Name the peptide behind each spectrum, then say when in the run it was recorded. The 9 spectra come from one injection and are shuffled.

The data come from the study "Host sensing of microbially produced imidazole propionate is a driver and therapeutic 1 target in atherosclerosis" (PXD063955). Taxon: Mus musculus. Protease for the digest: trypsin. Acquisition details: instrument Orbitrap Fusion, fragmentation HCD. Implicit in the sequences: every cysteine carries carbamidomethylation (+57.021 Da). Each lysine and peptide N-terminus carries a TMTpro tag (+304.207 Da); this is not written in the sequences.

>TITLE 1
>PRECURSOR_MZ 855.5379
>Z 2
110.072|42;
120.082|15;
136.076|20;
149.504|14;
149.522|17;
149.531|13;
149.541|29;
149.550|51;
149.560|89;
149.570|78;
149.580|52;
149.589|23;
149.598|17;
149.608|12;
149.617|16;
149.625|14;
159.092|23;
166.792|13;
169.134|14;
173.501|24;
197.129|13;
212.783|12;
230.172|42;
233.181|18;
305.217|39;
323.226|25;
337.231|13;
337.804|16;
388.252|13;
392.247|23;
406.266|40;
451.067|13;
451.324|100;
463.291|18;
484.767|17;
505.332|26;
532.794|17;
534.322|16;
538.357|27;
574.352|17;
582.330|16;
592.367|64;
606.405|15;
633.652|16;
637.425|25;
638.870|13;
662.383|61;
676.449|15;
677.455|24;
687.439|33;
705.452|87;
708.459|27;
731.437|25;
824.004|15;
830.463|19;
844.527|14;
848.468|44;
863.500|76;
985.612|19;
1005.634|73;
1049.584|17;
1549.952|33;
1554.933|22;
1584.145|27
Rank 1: TVSLPTVAVSK
Estimated probability: 99%
Fragment annotation: intact tag (305.22) | b(1) (406.27) | y(1) (451.32) | b(2) (505.33) | y(2) (538.36) | b(3)-H2O (574.35) | b(3) (592.37) | y(3) (637.43) | a(4) (677.46) | b(4)-H2O (687.44) | b(4) (705.45) | y(4) (708.46) | y(7) (1005.63)
Elution time: 181.7 minutes

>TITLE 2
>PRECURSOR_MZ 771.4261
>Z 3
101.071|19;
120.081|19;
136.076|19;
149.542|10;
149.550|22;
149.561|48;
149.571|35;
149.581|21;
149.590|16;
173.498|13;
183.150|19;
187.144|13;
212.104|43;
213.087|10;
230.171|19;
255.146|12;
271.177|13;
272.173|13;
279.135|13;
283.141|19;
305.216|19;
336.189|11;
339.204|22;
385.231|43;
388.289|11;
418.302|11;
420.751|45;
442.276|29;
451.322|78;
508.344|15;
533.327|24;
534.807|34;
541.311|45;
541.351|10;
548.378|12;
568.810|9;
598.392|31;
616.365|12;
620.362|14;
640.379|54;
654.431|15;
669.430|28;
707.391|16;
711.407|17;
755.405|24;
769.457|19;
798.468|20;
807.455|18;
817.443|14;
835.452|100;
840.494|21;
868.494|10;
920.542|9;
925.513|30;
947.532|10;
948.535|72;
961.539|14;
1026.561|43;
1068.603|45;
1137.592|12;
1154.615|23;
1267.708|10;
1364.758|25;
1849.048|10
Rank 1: LDSSQLPLQTGLDVPATPR
Estimated probability: 90%
Fragment annotation: Q immonium (101.07) | y(2)-NH3 (255.15) | y(2) (272.17) | intact tag (305.22) | int QLP (339.20) | b(1) (418.30) | b(2) (533.33) | y(5) (541.31) | y(11)-H2O^2 (568.81) | b(3) (620.36) | y(6) (640.38) | b(4) (707.39) | y(7) (755.41) | a(5) (807.46) | b(5)-H2O (817.44) | b(5) (835.45) | y(8) (868.49) | a(6) (920.54) | y(9) (925.51) | b(6) (948.54) | y(10) (1026.56) | y(11)-NH3 (1137.59) | y(11) (1154.62) | y(12) (1267.71) | y(13) (1364.76)
Likely interfering peptide: HVLDALDPNAYEAFK (3+), giving y(1) (451.32) | y(2) (598.39) | b(3) (654.43) | y(3) (669.43) | b(4) (769.46) | y(4) (798.47) | b(5) (840.49) | y(5) (961.54) | b(7) (1068.60)
Elution time: 245.4 minutes

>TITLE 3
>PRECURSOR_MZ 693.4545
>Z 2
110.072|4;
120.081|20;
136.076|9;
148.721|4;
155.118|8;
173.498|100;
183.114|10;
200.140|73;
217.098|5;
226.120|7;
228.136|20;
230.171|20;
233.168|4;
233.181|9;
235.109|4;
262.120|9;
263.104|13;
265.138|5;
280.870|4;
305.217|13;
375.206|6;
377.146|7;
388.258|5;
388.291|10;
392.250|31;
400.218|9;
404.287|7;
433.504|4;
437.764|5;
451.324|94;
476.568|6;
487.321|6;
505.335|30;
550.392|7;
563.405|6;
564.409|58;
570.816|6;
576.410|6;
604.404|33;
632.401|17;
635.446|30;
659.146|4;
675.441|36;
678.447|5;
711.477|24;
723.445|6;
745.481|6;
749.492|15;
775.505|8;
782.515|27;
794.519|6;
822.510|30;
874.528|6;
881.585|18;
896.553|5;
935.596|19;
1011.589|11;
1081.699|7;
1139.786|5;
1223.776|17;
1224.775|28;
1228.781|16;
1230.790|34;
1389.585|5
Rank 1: SIVAFLK
Estimated probability: 99%
Fragment annotation: F immonium (120.08) | intact tag (305.22) | b(1) (392.25) | y(1) (451.32) | b(2)-H2O (487.32) | b(2) (505.34) | y(2) (564.41) | a(3) (576.41) | b(3) (604.40) | b(4) (675.44) | y(3) (711.48) | y(4) (782.52) | a(5) (794.52) | b(5) (822.51) | y(5) (881.59) | b(6) (935.60)
Elution time: 241.0 minutes

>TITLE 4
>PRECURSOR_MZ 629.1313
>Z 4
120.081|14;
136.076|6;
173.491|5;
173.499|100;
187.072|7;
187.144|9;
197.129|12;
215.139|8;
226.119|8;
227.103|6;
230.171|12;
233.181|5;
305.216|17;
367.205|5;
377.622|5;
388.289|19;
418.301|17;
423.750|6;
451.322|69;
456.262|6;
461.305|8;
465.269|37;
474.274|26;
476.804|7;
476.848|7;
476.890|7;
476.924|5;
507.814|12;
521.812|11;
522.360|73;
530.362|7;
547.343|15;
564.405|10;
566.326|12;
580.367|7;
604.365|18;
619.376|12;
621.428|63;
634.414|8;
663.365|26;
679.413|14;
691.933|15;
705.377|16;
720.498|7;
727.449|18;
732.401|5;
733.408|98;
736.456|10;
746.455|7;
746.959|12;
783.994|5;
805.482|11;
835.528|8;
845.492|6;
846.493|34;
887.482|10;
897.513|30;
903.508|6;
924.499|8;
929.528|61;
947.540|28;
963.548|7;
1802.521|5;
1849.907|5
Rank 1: LEGELTLADKDVVAK
Estimated probability: 99%
Fragment annotation: int EG (187.07) | int LT-CO (187.14) | int LT-H2O (197.13) | int LT (215.14) | intact tag (305.22) | b(1) (418.30) | y(1) (451.32) | y(2) (522.36) | b(2) (547.34) | b(3) (604.37) | int ADK (619.38) | y(3) (621.43) | y(6)^2 (634.41) | int DKD (663.37) | y(7)^2 (691.93) | y(4) (720.50) | y(8)^2 (727.45) | b(4) (733.41) | y(9)^2 (783.99) | y(5) (835.53) | b(5) (846.49) | b(11)^2 (897.51) | b(6)-H2O (929.53) | b(6) (947.54)
Elution time: 211.5 minutes

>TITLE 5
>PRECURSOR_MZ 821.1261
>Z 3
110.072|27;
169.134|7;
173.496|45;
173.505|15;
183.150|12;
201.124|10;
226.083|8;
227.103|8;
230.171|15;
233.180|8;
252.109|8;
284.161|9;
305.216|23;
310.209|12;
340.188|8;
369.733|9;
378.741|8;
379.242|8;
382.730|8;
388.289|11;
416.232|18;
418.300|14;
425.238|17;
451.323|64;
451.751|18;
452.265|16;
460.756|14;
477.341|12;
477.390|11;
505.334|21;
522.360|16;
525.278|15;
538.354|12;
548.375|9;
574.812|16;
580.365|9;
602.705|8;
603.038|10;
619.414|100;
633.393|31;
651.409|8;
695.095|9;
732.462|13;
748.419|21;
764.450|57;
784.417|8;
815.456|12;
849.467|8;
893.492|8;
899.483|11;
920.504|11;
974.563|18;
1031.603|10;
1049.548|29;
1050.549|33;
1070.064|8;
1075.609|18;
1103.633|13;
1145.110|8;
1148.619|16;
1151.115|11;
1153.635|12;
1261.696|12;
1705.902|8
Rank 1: LSQVNGATPVSPIEPESK
Estimated probability: 90%
Fragment annotation: int PVS (284.16) | intact tag (305.22) | int PIE (340.19) | y(4)^2 (382.73) | b(1) (418.30) | y(1) (451.32) | a(2) (477.34) | b(2) (505.33) | y(2) (538.35) | b(3) (633.39) | b(4) (732.46) | y(4) (764.45) | prec-NH3^3 (815.46) | y(5) (893.49) | b(7) (974.56) | b(8) (1075.61) | y(7) (1103.63)
Likely interfering peptide: SLQDTAEVLSLENHPAK (3+), giving y(2) (522.36) | y(3) (619.41) | b(4) (748.42) | b(5) (849.47) | b(6) (920.50) | b(7) (1049.55) | b(8) (1148.62) | b(9) (1261.70)
Elution time: 174.0 minutes

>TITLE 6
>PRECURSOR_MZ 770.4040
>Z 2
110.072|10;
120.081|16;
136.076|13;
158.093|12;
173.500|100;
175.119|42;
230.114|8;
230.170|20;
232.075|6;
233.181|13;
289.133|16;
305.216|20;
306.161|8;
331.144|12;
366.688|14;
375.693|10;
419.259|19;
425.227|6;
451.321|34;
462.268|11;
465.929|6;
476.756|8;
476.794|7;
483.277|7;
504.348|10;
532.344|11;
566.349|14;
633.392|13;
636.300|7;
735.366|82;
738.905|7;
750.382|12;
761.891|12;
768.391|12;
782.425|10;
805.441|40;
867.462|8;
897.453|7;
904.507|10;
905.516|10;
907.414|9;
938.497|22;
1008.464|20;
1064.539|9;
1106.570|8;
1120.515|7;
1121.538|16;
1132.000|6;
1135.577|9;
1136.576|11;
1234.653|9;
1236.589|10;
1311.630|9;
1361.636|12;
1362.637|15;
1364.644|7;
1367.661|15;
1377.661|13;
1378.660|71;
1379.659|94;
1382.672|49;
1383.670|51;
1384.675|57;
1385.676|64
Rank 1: NLTGDVCAVMR
Estimated probability: 99%
Fragment annotation: y(1)-NH3 (158.09) | y(1) (175.12) | y(2)-NH3 (289.13) | intact tag (305.22) | y(2) (306.16) | int VCA (331.14) | b(1) (419.26) | a(2) (504.35) | b(2) (532.34) | b(3) (633.39) | y(5) (636.30) | y(6) (735.37) | prec-NH3^2 (761.89) | b(5) (805.44) | b(6) (904.51) | b(6) iso1 (905.52) | y(8) (907.41) | y(9) (1008.46) | b(7) (1064.54) | y(10) (1121.54) | b(8) (1135.58) | b(8) iso1 (1136.58) | b(9) (1234.65)
Elution time: 142.1 minutes

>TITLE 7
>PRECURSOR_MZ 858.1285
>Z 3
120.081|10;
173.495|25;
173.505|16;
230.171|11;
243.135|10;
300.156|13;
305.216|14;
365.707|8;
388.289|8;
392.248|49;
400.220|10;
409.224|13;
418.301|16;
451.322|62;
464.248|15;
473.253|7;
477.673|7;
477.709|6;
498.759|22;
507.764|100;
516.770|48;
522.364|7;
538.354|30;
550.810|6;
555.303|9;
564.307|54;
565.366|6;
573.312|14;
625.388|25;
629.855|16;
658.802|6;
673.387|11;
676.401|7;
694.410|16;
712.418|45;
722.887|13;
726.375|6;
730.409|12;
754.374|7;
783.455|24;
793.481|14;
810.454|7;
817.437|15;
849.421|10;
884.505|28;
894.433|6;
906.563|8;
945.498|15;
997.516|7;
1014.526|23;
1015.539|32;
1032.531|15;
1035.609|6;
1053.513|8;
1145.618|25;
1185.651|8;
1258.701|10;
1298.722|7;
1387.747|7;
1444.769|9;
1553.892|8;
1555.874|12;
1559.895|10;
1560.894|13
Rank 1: SPPSGSQSLLEGIMTASSSK
Estimated probability: 99%
Fragment annotation: int LE (243.14) | int LEG (300.16) | intact tag (305.22) | b(1) (392.25) | y(1) (451.32) | y(2) (538.35) | y(3) (625.39) | b(4) (673.39) | y(4)-H2O (694.41) | y(4) (712.42) | b(5) (730.41) | y(5) (783.46) | b(6) (817.44) | y(6) (884.51) | b(7) (945.50) | b(8)-H2O (1014.53) | y(7) (1015.54) | b(8) (1032.53) | b(9) (1145.62) | y(9) (1185.65) | b(10) (1258.70) | b(11) (1387.75) | b(12) (1444.77)
Elution time: 259.4 minutes

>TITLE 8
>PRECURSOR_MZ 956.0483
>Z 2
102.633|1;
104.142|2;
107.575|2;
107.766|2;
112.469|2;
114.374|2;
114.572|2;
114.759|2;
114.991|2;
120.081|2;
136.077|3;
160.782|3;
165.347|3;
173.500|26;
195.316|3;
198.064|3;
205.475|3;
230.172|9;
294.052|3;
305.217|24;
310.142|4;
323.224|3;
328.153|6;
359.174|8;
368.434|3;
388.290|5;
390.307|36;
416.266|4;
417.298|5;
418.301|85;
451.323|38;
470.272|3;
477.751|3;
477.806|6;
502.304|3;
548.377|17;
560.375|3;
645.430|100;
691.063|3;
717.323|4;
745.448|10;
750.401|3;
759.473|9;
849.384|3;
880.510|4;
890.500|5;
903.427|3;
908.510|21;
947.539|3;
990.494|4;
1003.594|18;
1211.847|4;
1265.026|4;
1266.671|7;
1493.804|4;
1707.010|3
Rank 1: IPETYPFNPPK
Estimated probability: 99%
Fragment annotation: F immonium (120.08) | Y immonium (136.08) | intact tag (305.22) | int PET-H2O (310.14) | int PET (328.15) | int PFN (359.17) | a(1) (390.31) | b(1) (418.30) | y(1) (451.32) | y(6)^2 (502.30) | y(2) (548.38) | y(3) (645.43) | b(4) (745.45) | y(4) (759.47) | a(5) (880.51) | b(5)-H2O (890.50) | b(5) (908.51) | prec-NH3^2 (947.54) | y(6) (1003.59) | b(8) (1266.67) | y(10) (1493.80)
Elution time: 201.8 minutes

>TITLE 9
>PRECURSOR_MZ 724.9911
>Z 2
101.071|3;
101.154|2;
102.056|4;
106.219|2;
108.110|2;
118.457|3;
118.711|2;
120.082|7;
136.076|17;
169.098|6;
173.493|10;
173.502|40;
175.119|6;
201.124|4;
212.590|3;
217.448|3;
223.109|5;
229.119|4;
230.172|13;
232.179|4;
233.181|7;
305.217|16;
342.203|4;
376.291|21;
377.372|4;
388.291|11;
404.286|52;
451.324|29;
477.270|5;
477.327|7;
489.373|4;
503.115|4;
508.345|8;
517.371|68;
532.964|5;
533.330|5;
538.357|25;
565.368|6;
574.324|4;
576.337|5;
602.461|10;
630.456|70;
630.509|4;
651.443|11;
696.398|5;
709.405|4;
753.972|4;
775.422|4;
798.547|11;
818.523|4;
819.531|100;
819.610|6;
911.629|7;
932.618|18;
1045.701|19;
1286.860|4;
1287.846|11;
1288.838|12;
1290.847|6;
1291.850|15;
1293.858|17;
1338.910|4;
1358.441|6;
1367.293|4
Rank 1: VLLPAISK
Estimated probability: 99%
Fragment annotation: int PA (169.10) | int IS (201.12) | intact tag (305.22) | a(1) (376.29) | b(1) (404.29) | y(1) (451.32) | a(2) (489.37) | b(2) (517.37) | y(2) (538.36) | a(3) (602.46) | b(3) (630.46) | y(3) (651.44) | b(5) (798.55) | y(5) (819.53) | b(6) (911.63) | y(6) (932.62) | y(7) (1045.70)
Elution time: 220.3 minutes